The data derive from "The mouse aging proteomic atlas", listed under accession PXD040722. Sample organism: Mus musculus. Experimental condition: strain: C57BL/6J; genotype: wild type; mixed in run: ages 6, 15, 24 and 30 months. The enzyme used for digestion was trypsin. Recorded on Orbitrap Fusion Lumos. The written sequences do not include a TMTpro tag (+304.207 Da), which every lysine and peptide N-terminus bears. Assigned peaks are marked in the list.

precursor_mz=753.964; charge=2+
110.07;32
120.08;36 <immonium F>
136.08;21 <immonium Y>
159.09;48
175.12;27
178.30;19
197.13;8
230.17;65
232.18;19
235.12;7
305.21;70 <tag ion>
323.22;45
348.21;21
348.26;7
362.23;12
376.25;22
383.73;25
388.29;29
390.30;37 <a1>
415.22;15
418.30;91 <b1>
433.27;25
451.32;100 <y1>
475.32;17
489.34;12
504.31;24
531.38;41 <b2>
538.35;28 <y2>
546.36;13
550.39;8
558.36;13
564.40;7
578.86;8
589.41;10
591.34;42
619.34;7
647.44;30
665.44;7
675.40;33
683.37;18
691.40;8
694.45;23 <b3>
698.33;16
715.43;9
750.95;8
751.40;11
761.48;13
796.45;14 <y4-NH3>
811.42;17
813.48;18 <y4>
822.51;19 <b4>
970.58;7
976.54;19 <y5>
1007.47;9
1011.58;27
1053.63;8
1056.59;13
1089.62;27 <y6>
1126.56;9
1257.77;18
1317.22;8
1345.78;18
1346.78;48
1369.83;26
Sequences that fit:
  ILYQFSK, 0.99
Formula: C60[13C]14H117N11[15N]4O17
Theoretical neutral mass: 1505.9103 Da
Intensity explained: 36%
Bonds covered: 6 of 6
Taxon: Mus musculus